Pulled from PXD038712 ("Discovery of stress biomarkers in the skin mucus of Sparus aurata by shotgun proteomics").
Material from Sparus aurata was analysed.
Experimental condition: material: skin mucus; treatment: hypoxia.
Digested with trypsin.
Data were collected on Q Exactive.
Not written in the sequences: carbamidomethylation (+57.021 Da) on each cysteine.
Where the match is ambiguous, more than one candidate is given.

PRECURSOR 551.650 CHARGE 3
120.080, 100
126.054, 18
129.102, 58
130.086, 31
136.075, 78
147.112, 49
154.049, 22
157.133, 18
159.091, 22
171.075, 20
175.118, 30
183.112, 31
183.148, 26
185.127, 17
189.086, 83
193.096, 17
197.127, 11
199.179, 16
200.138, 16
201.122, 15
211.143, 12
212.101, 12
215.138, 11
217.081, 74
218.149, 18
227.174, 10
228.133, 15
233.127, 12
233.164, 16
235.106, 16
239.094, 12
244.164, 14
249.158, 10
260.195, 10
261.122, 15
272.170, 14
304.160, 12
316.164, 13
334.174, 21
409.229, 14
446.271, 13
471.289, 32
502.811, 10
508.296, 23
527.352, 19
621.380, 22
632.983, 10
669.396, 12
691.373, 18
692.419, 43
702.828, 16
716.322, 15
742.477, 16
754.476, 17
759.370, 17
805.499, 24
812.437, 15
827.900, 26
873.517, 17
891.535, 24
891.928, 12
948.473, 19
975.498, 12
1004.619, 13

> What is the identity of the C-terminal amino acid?
It is lysine (K).

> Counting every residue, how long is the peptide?
Peptide length = 15 residues.

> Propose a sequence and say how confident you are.
SEVSFVIHNLPVLAK (prob. 99%)

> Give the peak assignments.
147.11: y1 +K, 218.15: y2 +A, 527.35: y5 +PVL, 754.48: y7 +NL, 891.54: y8 +H, 446.27: y8²⁺, 1004.62: y9 +I, 502.81: y9²⁺, 669.40: y12²⁺ +SFV, 217.08: b2 +SE, 129.10: y1-H2O, 130.09: y1-NH3, 200.14: y2-H2O, 201.12: y2-NH3, 189.09: a2, 316.16: int(VSF-H2O), 334.17: int(VSF), 120.08: imm. F

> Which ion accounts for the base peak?
m/z 120.080 corresponds to imm. F, i.e. the immonium ion of phenylalanine.

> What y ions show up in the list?
y1, y2, y5, y7, y8, y9 and y12.